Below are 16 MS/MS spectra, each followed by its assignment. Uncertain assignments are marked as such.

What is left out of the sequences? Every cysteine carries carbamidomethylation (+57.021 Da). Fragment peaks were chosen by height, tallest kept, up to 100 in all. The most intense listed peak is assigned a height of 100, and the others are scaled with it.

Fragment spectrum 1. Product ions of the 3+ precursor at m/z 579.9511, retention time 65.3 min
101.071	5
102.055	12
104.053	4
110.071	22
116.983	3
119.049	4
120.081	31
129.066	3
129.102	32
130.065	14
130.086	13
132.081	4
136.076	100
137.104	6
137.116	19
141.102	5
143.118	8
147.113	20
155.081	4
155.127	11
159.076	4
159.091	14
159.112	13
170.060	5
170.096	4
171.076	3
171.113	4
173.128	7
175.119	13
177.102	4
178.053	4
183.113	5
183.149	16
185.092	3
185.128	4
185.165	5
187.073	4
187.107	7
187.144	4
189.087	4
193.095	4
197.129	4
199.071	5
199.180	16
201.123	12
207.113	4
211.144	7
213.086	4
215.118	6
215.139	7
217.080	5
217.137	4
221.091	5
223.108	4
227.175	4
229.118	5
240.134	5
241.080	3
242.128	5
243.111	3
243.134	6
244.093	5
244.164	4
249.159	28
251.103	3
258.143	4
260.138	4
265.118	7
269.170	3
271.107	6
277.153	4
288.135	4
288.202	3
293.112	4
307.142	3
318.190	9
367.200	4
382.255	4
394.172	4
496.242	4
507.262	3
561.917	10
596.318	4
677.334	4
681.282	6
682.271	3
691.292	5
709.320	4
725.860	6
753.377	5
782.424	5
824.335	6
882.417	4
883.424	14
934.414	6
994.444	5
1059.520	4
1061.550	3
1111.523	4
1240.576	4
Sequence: WTPLETQEKEEGYK
Match probability: 99%
Runners-up: n/a
Annotation: 147.113 y1+, 367.200 y3+, 496.242 y4+, 753.377 y6+, 882.417 y7+, 1111.523 y9+, 1240.576 y10+, 677.334 y11++, 725.860 y12++, 288.135 b2+, 129.102 y1-H2O+, 130.086 y1-NH3+, 260.138 a2+, 101.071 Q immonium, 102.055 E immonium, 136.076 Y immonium, 159.091 W immonium

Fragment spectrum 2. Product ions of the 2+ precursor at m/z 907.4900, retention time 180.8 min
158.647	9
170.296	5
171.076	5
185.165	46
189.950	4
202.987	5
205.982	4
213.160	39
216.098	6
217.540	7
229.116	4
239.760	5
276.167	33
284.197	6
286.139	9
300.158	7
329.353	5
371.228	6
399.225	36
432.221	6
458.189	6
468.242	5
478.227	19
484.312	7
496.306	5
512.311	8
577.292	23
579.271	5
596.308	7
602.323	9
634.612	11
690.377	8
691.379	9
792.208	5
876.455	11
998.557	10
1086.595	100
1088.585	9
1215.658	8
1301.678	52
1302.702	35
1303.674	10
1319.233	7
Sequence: IVEGISQPIWLVSDTR with an M+1 precursor
Match probability: 85%
Runners-up: something else 15%
Annotation: 276.167 y2+, 478.227 y4+, 577.292 y5+, 690.377 y6+, 876.455 y7+, 1086.595 y9+, 1301.678 y11+, 213.160 b2+, 399.225 b4+, 512.311 b5+, 185.165 a2+, 371.228 a4+, 484.312 a5+, 216.098 SQ internal, 286.139 VEG internal, 300.158 EGI internal, 691.379 y6+ iso1

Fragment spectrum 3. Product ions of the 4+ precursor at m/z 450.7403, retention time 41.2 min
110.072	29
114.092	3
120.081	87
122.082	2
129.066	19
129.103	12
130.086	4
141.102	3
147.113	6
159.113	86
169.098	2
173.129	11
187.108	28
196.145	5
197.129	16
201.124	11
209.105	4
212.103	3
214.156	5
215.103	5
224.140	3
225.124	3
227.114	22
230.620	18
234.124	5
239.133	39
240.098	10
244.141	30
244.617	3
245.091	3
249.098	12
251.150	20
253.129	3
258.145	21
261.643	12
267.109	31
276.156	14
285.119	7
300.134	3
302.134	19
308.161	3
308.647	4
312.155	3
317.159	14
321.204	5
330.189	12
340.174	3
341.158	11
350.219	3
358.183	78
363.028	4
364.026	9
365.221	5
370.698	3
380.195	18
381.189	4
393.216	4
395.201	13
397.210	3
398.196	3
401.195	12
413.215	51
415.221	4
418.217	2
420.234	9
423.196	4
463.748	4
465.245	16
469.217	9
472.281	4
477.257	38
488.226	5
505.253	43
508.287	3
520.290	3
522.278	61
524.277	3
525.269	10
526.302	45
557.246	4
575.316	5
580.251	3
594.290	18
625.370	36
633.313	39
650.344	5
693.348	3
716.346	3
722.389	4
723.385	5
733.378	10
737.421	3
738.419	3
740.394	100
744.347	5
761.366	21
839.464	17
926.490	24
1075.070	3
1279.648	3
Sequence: SRNFQQLSVDVLHEK
Match probability: 99%
Runners-up: n/a
Annotation: 147.113 y1+, 276.156 y2+, 413.215 y3+, 526.302 y4+, 625.370 y5+, 740.394 y6+, 370.698 y6++, 839.464 y7+, 420.234 y7++, 926.490 y8+, 463.748 y8++, 520.290 y9++, 244.141 b2+, 358.183 b3+, 505.253 b4+, 253.129 b4++, 633.313 b5+, 317.159 b5++, 761.366 b6+, 381.189 b6++, 129.103 y1-H2O+, 130.086 y1-NH3+, 258.145 y2-H2O+, 395.201 y3-H2O+, 508.287 y4-H2O+, 722.389 y6-H2O+, 575.316 y10-H2O++, 227.114 b2-NH3+, 340.174 b3-H2O+, 341.158 b3-NH3+, 488.226 b4-NH3+, 244.617 b4-NH3++, 308.647 b5-NH3++, 744.347 b6-NH3+, 330.189 a3+, 477.257 a4+, 733.378 a6+, 159.113 SV-CO internal, 169.098 SV-H2O internal, 173.129 LS-CO internal, 187.108 SV internal, 201.124 LS internal, 215.103 VD internal, 249.098 HE-H2O internal, 251.150 LH internal, 267.109 HE internal, 302.134 SVD internal, 350.219 VLH internal, 380.195 LHE internal, 415.221 LSVD internal, 418.217 RNF internal, 465.245 DVLH internal, 110.072 H immonium, 120.081 F immonium

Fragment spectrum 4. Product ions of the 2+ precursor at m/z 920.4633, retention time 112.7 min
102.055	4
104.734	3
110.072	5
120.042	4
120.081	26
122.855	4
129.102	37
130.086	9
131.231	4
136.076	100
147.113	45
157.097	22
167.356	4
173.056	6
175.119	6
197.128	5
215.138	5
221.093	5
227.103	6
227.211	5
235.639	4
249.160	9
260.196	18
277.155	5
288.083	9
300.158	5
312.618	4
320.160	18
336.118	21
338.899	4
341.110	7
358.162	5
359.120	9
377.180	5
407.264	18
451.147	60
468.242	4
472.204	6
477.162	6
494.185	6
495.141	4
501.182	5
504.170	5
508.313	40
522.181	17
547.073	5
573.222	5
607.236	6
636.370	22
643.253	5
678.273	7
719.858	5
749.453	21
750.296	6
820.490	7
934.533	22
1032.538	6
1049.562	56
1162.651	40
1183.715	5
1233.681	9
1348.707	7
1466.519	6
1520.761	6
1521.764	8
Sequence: (carb)-LYGDDALDNALQTFIK
Match probability: 99%
Runners-up: n/a
Annotation: 147.113 y1+, 260.196 y2+, 407.264 y3+, 508.313 y4+, 636.370 y5+, 749.453 y6+, 820.490 y7+, 934.533 y8+, 1049.562 y9+, 1162.651 y10+, 1233.681 y11+, 1348.707 y12+, 1520.761 y14+, 157.097 b1+, 320.160 b2+, 377.180 b3+, 607.236 b5+, 678.273 b6+, 130.086 y1-NH3+, 1032.538 y9-NH3+, 129.102 a1+, 173.056 GD internal, 221.093 YG internal, 288.083 GDD internal, 300.158 DAL internal, 336.118 YGD internal, 359.120 GDDA internal, 451.147 YGDD internal, 120.081 F immonium, 136.076 Y immonium, 1521.764 y14+ iso1

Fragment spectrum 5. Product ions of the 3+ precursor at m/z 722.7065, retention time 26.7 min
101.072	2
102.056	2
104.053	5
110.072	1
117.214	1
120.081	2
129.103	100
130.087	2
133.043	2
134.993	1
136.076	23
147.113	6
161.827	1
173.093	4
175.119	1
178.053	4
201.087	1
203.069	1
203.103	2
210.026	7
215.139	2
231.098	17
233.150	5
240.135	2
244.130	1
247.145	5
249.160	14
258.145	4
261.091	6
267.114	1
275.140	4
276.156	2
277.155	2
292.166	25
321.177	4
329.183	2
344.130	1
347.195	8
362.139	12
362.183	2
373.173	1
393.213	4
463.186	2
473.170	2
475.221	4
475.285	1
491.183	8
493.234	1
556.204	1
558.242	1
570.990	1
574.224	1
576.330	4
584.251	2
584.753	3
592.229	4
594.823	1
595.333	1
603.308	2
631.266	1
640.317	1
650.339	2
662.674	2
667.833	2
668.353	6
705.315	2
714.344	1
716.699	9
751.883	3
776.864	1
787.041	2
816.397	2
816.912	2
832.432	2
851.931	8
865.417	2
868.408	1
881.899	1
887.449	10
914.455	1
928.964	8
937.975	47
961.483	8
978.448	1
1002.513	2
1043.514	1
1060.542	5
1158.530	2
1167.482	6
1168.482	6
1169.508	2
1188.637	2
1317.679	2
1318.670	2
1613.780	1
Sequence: YKTAAENAEKVEDELKAEK
Match probability: 99%
Runners-up: n/a
Annotation: 147.113 y1+, 276.156 y2+, 347.195 y3+, 475.285 y4+, 832.432 y7+, 961.483 y8+, 1060.542 y9+, 1188.637 y10+, 594.823 y10++, 1317.679 y11+, 751.883 y13++, 816.397 y14++, 851.931 y15++, 887.449 y16++, 937.975 y17++, 292.166 b2+, 393.213 b3+, 978.448 b9+, 603.308 b11++, 667.833 b12++, 129.103 y1-H2O+, 130.087 y1-NH3+, 258.145 y2-H2O+, 329.183 y3-H2O+, 1043.514 y9-NH3+, 650.339 y11-H2O++, 1613.780 y14-H2O+, 928.964 y17-H2O++, 275.140 b2-NH3+, 716.699 precursor-H2O+++, 173.093 TA internal, 201.087 AE internal, 244.130 TAA internal, 373.173 TAAE internal, 102.056 E immonium, 136.076 Y immonium

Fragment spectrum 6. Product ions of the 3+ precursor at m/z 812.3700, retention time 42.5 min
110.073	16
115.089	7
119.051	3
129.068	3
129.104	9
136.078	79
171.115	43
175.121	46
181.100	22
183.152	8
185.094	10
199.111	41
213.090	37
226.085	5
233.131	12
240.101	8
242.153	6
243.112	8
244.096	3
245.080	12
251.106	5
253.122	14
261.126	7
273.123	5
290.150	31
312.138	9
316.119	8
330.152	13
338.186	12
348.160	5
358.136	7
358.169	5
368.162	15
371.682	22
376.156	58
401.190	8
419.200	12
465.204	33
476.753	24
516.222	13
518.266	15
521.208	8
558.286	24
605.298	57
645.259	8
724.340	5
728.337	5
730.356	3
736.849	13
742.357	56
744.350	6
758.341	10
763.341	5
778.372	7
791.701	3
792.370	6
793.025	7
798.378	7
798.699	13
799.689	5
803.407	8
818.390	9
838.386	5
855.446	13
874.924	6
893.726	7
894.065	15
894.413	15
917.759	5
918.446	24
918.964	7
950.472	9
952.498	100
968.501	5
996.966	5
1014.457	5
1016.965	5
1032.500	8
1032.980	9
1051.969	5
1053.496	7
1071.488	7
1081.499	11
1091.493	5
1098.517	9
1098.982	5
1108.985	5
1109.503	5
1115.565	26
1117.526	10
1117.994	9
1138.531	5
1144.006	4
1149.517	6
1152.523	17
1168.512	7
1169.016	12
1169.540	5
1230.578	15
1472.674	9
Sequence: (ac)-PTMADELYNQDYPIHSVEDR
Match probability: 99%
Runners-up: n/a
Annotation: 175.121 y1+, 290.150 y2+, 518.266 y4+, 605.298 y5+, 742.357 y6+, 371.682 y6++, 855.446 y7+, 952.498 y8+, 476.753 y8++, 1115.565 y9+, 558.286 y9++, 736.849 y12++, 818.390 y13++, 874.924 y14++, 996.966 y16++, 273.123 y2-NH3+, 728.337 y12-NH3++, 233.131 YP-CO internal, 243.112 NQ internal, 244.096 QD internal, 245.080 DE internal, 261.126 YP internal, 316.119 ADE internal, 338.186 IHS internal, 376.156 DYP internal, 521.208 YNQD internal, 110.073 H immonium, 136.078 Y immonium

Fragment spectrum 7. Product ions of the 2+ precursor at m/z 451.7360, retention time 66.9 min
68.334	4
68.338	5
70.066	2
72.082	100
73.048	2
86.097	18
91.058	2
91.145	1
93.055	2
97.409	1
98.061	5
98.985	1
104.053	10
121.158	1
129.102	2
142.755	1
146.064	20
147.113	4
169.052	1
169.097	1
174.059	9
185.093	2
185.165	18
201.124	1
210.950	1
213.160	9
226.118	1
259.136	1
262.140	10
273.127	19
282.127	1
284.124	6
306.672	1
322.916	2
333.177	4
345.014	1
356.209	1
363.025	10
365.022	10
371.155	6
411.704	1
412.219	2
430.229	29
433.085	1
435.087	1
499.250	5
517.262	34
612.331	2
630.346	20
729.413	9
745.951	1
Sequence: (ac)-MVLSPADK
Match probability: 99%
Runners-up: n/a
Annotation: 147.113 y1+, 262.140 y2+, 333.177 y3+, 430.229 y4+, 517.262 y5+, 259.136 y5++, 630.346 y6+, 729.413 y7+, 174.059 b1+, 273.127 b2+, 129.102 y1-H2O+, 412.219 y4-H2O+, 499.250 y5-H2O+, 612.331 y6-H2O+, 306.672 y6-H2O++, 356.209 y7-H2O++, 146.064 a1+, 169.097 PA internal, 185.093 SP internal, 185.165 VL-CO internal, 201.124 LS internal, 213.160 VL internal, 284.124 PAD internal, 371.155 SPAD internal, 70.066 P immonium, 72.082 V immonium, 86.097 L/I immonium, 104.053 M immonium

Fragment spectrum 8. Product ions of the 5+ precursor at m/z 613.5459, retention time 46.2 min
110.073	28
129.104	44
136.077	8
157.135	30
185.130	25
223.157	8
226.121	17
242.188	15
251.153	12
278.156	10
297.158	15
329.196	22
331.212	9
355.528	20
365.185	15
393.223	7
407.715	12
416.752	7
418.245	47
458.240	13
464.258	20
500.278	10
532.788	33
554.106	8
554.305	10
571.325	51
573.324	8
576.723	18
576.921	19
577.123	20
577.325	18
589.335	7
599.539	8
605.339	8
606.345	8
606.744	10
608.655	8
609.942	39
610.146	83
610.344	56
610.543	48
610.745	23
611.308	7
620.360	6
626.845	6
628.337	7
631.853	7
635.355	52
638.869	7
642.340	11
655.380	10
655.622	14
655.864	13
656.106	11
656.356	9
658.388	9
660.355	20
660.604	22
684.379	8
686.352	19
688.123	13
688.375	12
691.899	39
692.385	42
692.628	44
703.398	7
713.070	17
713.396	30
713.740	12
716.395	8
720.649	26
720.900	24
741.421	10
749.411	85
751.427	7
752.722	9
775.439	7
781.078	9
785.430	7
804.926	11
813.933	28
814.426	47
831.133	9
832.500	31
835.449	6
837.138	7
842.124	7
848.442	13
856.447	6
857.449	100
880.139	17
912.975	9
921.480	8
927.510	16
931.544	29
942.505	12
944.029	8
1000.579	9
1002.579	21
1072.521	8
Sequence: ALLKDSNSMVRIKTTEVLHITASHSVGR
Match probability: 90%
Runners-up: n/a
Annotation: 331.212 y3+, 418.245 y4+, 278.156 y5++, 642.340 y6+, 814.426 y8+, 407.715 y8++, 927.510 y9+, 464.258 y9++, 532.788 y10++, 355.528 y10+++, 589.335 y11++, 393.223 y11+++, 638.869 y12++, 880.139 y24+++, 554.106 y25^5, 576.723 y26^5, 185.130 b2+, 944.029 b17++, 1000.579 b18++, 713.070 b19+++, 837.138 b23+++, 157.135 a2+, 609.942 precursor-H2O^5, 610.146 precursor-NH3^5, 110.073 H immonium, 554.305 y25^5 iso1, 576.921 y26^5 iso1, 577.123 y26^5 iso2, 577.325 y26^5 iso3, 610.344 precursor-NH3^5 iso1, 610.543 precursor-NH3^5 iso2, 610.745 precursor-NH3^5 iso3

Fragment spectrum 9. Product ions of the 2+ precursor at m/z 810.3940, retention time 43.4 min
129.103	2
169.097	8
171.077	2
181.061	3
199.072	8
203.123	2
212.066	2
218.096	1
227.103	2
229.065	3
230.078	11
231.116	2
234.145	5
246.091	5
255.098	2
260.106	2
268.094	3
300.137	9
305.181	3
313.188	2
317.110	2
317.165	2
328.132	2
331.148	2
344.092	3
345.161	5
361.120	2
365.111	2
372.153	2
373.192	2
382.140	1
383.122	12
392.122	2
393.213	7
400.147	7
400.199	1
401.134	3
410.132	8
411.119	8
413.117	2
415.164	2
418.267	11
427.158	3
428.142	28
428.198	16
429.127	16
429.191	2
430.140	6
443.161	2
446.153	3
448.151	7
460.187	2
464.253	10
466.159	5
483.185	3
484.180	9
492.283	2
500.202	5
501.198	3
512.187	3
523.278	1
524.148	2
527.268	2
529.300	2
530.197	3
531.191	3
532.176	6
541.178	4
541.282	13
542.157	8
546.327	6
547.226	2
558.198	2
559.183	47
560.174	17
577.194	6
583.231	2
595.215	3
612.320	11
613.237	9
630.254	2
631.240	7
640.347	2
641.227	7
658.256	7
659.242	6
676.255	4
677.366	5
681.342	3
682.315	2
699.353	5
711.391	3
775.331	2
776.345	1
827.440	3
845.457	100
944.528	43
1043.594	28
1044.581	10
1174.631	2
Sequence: ESN(deam)NMVVPAMQLASK
Match probability: 80%
Runners-up: ESNN(deam)MVVPAMQLASK 20%
Same sequence; the site is what is uncertain.
Annotation (first sequence): 234.145 y2+, 305.181 y3+, 418.267 y4+, 546.327 y5+, 677.366 y6+, 845.457 y8+, 944.528 y9+, 1043.594 y10+, 1174.631 y11+, 446.153 b4+, 577.194 b5+, 676.255 b6+, 775.331 b7+, 129.103 y1-H2O+, 529.300 y5-NH3+, 827.440 y8-H2O+, 464.253 y9-NH3++, 199.072 b2-H2O+, 428.142 b4-H2O+, 429.127 b4-NH3+, 559.183 b5-H2O+, 658.256 b6-H2O+, 659.242 b6-NH3+, 169.097 PA internal, 203.123 MV-CO internal, 218.096 NM-CO internal, 230.078 N(deam)N internal, 231.116 MV internal, 246.091 NM internal, 260.106 MQ internal, 300.137 PAM internal, 313.188 QLA internal, 317.110 SN(deam)N internal, 345.161 NMV internal, 361.120 N(deam)NM internal, 373.192 MQL internal, 428.198 PAMQ internal, 448.151 SN(deam)NM internal, 460.187 N(deam)NMV internal, 541.282 PAMQL internal, 612.320 PAMQLA internal

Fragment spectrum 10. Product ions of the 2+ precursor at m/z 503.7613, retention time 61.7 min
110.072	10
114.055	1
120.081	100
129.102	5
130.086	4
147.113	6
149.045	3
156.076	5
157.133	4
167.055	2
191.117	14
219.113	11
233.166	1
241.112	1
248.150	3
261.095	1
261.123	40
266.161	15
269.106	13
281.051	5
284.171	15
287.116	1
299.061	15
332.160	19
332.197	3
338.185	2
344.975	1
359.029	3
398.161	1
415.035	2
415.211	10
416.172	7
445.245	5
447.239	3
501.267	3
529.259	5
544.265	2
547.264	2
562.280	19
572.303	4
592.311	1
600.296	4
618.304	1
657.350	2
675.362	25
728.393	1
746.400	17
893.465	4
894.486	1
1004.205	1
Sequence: (ac)-AFALFMHK
Match probability: 99%
Runners-up: n/a
Annotation: 147.113 y1+, 284.171 y2+, 415.211 y3+, 562.280 y4+, 675.362 y5+, 338.185 y5++, 746.400 y6+, 893.465 y7+, 447.239 y7++, 114.055 b1+, 261.123 b2+, 332.160 b3+, 445.245 b4+, 592.311 b5+, 129.102 y1-H2O+, 130.086 y1-NH3+, 266.161 y2-H2O+, 191.117 FA-CO internal, 219.113 FA internal, 241.112 MH-CO internal, 269.106 MH internal, 332.197 FAL internal, 416.172 FMH internal, 529.259 LFMH internal, 110.072 H immonium, 120.081 F immonium

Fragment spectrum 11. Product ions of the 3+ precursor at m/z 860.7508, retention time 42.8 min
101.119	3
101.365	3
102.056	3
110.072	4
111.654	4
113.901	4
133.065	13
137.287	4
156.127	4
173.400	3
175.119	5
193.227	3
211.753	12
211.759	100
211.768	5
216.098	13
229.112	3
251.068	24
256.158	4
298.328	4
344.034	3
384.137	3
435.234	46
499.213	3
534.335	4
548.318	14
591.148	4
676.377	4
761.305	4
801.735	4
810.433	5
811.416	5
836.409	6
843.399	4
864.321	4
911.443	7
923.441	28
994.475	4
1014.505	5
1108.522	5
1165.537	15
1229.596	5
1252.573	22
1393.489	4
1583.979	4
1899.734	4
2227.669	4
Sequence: LGIENSTLGESQVSGNASCQLPYR
Match probability: 99%
Runners-up: n/a
Annotation: 175.119 y1+, 435.234 y3+, 548.318 y4+, 676.377 y5+, 836.409 y6+, 923.441 y7+, 994.475 y8+, 1108.522 y9+, 1165.537 y10+, 1252.573 y11+, 1014.505 b10+, 1229.596 b12+, 810.433 b8-H2O+, 811.416 b8-NH3+, 102.056 E immonium

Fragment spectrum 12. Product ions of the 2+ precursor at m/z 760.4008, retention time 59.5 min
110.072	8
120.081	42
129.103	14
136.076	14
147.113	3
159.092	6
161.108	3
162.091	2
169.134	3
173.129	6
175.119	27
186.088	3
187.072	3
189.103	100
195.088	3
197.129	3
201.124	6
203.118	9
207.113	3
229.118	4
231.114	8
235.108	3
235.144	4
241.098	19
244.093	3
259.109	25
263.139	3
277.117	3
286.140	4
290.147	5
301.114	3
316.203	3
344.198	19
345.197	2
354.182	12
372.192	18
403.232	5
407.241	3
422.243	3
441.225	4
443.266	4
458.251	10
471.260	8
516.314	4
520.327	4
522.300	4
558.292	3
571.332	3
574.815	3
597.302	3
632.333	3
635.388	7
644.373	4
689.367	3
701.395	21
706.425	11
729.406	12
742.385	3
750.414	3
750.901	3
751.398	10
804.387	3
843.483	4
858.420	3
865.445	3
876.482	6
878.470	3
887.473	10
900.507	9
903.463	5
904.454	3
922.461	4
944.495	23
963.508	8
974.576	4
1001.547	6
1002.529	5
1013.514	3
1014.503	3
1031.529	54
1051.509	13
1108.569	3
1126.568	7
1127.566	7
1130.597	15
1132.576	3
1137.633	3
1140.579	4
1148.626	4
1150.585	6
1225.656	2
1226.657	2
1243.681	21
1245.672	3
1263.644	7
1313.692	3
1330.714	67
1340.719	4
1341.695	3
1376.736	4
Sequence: (ac)-FSLVSGWGQLLDR
Match probability: 99%
Runners-up: n/a
Annotation: 175.119 y1+, 290.147 y2+, 403.232 y3+, 516.314 y4+, 644.373 y5+, 701.395 y6+, 887.473 y7+, 944.495 y8+, 1031.529 y9+, 1130.597 y10+, 1243.681 y11+, 1330.714 y12+, 277.117 b2+, 1013.514 y9-H2O+, 1014.503 y9-NH3+, 1226.657 y11-NH3+, 1313.692 y12-NH3+, 259.109 b2-H2O+, 372.192 b3-H2O+, 471.260 b4-H2O+, 558.292 b5-H2O+, 858.420 b8-H2O+, 162.091 a1+, 751.398 precursor-H2O++, 173.129 SL-CO internal, 186.088 GQ internal, 201.124 SL internal, 229.118 LD internal, 120.081 F immonium, 159.092 W immonium

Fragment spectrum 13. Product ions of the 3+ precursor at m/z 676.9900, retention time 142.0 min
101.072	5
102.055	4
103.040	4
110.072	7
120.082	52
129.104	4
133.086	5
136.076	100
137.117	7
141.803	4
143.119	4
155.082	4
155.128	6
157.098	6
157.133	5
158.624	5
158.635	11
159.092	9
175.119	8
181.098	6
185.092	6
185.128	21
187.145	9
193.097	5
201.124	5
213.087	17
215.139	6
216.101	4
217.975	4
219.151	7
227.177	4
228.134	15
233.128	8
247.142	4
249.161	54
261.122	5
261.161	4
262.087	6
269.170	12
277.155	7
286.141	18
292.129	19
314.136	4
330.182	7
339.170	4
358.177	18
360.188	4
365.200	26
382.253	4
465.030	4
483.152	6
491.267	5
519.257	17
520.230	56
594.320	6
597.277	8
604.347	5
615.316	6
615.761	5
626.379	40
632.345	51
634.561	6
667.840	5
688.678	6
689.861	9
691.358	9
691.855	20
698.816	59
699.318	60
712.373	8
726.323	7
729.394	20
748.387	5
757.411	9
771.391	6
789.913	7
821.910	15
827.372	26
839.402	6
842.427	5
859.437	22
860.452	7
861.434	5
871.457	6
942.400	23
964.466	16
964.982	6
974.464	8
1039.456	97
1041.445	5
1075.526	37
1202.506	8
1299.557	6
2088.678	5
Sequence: YQLNLPPYPDTECVYR with an M+1 precursor
Match probability: 90%
Runners-up: n/a
Annotation: 175.119 y1+, 597.277 y4+, 726.323 y5+, 827.372 y6+, 942.400 y7+, 1039.456 y8+, 520.230 y8++, 1202.506 y9+, 1299.557 y10+, 698.816 y11++, 292.129 b2+, 519.257 b4+, 632.345 b5+, 729.394 b6+, 615.316 b5-NH3+, 712.373 b6-NH3+, 604.347 a5+, 314.136 PDT internal, 358.177 PPY internal, 101.072 Q immonium, 102.055 E immonium, 136.076 Y immonium, 699.318 y11++ iso1

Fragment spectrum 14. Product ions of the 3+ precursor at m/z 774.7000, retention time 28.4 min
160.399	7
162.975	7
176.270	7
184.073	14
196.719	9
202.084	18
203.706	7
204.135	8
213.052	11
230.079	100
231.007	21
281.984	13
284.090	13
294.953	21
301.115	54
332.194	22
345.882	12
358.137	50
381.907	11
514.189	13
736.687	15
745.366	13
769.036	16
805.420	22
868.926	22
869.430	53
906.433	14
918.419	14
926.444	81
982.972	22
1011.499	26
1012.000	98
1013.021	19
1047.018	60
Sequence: NDAGIDSTNN(deam)KKEEYGPGVQGK
Match probability: 45%
Runners-up: NDAGIDSTN(deam)NKKEEYGPGVQGK 45%
Same sequence; the site is what is uncertain.
Annotation (first sequence): 204.135 y2+, 332.194 y3+, 805.420 y8+, 868.926 y16++, 926.444 y17++, 982.972 y18++, 1011.499 y19++, 1047.018 y20++, 736.687 y21+++, 230.079 b2+, 301.115 b3+, 358.137 b4+, 213.052 b2-NH3+, 284.090 b3-NH3+, 202.084 a2+, 769.036 precursor-NH3+++

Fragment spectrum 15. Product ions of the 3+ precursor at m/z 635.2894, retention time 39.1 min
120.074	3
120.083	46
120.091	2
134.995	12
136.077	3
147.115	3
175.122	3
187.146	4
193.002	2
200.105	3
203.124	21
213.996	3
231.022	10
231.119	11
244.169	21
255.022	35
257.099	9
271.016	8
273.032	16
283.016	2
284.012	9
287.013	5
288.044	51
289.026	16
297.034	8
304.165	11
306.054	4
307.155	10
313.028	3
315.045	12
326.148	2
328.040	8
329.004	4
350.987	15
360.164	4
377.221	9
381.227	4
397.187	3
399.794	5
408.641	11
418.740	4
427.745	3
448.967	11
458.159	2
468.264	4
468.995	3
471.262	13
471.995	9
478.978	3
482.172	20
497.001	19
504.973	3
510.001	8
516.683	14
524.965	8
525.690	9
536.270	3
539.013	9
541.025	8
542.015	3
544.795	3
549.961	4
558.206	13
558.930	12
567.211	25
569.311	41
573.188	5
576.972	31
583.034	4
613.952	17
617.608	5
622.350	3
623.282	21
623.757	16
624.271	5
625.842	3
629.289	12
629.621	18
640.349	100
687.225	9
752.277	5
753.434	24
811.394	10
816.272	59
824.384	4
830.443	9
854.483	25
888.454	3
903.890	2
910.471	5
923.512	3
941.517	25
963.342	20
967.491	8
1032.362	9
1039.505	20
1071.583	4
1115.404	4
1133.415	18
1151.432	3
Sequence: (carb)-PMWDNEFSTIATSHPK
Match probability: 99%
Runners-up: n/a
Annotation: 147.115 y1+, 244.169 y2+, 381.227 y3+, 468.264 y4+, 569.311 y5+, 640.349 y6+, 753.434 y7+, 377.221 y7++, 854.483 y8+, 427.745 y8++, 941.517 y9+, 471.262 y9++, 544.795 y10++, 418.740 y8-H2O++, 923.512 y9-H2O+, 629.621 precursor-NH3+++, 326.148 TSH internal, 397.187 ATSH internal, 120.083 F immonium

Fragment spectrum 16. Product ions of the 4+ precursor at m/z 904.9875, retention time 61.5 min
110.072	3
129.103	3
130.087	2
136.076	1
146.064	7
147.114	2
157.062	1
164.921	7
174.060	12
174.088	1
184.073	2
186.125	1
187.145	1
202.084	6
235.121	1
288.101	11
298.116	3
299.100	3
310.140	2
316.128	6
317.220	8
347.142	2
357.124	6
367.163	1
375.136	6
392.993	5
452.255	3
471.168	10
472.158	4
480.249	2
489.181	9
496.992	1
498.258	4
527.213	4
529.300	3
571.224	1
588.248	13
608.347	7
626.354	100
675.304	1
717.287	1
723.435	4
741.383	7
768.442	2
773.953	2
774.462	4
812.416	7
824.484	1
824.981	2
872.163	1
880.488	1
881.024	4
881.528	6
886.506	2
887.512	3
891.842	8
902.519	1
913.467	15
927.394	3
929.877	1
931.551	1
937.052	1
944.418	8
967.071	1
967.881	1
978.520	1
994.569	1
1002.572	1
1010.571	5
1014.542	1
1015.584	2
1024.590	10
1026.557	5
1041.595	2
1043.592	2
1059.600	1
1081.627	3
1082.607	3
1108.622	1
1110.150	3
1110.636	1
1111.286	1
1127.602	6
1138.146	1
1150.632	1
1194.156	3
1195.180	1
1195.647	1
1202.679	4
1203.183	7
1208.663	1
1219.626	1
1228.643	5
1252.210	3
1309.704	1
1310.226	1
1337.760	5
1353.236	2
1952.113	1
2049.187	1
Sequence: (ac)-MNSNVENLPPHIIRLVYKEVTTLTADPPDGIK
Match probability: 99%
Runners-up: n/a
Annotation: 147.114 y1+, 317.220 y3+, 529.300 y5+, 626.354 y6+, 741.383 y7+, 812.416 y8+, 913.467 y9+, 1026.557 y10+, 1127.602 y11+, 1228.643 y12+, 891.842 y24+++, 1010.571 y27+++, 1043.592 y28+++, 174.060 b1+, 288.101 b2+, 375.136 b3+, 489.181 b4+, 588.248 b5+, 717.287 b6+, 944.418 b8+, 129.103 y1-H2O+, 130.087 y1-NH3+, 608.347 y6-H2O+, 1309.704 y13-H2O+, 357.124 b3-H2O+, 471.168 b4-H2O+, 472.158 b4-NH3+, 571.224 b5-NH3+, 927.394 b8-NH3+, 146.064 a1+, 347.142 a3+, 174.088 NS-CO internal, 184.073 NS-H2O internal, 202.084 NS internal, 235.121 PH internal, 298.116 NSN-H2O internal, 310.140 DPP internal, 316.128 NSN internal, 367.163 PPDG internal, 480.249 PPDGI internal, 110.072 H immonium, 136.076 Y immonium

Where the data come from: Sample: Homo sapiens. Proteins were digested with trypsin. Note that fragmentation was by HCD.